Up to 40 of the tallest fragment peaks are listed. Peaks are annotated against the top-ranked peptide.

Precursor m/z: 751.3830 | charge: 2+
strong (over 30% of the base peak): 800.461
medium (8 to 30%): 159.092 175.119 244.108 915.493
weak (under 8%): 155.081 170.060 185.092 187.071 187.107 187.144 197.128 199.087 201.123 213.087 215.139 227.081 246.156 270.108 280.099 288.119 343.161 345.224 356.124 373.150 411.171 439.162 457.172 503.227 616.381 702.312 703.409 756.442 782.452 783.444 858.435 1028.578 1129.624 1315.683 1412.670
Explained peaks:
y1	175.119
y3	345.224
y6	616.381
y7	703.409
y8	800.461
y9	915.493
y10	1028.578
y11	1129.624
y13	1315.683
b2	244.108
b3	373.150
b6	702.312
y8-H2O	782.452
y8-NH3	783.444
int PS	185.092
int GE	187.071
int TL-CO	187.144
int TL-H2O	197.128
int DP	213.087
int TL	215.139
int GET-H2O	270.108
int GET	288.119
int PSGT	343.161
immonium W	159.092
Peptide call: WGETLDPSGTLGIR (prob. 99%)
Modifications: none; Backbone bonds with an ion: 10 of 13; Protein's organism: Madurella mycetomatis; Measured neutral mass: 1500.751 Da; Order taken from the database: G9-L11, G12-I13

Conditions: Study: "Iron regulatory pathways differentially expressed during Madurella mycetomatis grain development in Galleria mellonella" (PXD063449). The sample material stems from Madurella mycetomatis. The sample: strain: MM55; material: mycelia; treatment: iron limitation; time: 7 days; medium: iron-deplete yeast nitrogen base with glucose and glutamine, pH 6.5; extract: SDS lysate, FASP tryptic digest. The proteins underwent trypsin digestion. Instrument = Q Exactive; fragmentation = HCD.